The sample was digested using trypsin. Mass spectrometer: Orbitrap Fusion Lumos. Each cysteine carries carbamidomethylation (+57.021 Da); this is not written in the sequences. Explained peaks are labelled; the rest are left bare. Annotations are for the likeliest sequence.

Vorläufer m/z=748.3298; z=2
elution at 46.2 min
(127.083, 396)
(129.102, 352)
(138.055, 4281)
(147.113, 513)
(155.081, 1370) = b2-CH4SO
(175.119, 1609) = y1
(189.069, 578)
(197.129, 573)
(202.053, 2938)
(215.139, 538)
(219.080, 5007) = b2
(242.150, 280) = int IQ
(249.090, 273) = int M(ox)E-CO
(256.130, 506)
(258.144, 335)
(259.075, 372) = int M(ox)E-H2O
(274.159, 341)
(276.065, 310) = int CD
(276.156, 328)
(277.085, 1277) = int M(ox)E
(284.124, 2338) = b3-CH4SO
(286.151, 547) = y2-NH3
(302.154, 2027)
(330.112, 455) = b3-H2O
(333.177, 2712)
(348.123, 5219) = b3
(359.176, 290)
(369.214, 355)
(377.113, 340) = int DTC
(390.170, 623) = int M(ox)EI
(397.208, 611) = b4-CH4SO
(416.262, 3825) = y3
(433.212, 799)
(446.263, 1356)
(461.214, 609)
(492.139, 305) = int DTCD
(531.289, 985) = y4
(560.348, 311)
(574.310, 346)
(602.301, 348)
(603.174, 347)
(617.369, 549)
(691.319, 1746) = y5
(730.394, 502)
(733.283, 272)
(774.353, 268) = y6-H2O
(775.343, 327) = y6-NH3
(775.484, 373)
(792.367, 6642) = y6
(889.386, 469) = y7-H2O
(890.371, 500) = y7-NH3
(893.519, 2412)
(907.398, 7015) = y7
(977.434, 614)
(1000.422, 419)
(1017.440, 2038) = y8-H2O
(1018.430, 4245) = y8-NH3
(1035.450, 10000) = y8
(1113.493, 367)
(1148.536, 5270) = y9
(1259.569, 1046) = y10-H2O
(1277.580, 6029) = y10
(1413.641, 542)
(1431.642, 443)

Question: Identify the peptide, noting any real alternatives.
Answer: AM(ox)EIQDTCDLQR
Assignment confidence: confident

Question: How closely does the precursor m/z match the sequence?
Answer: The theoretical m/z is 748.3294, which gives an error of +0.5 ppm.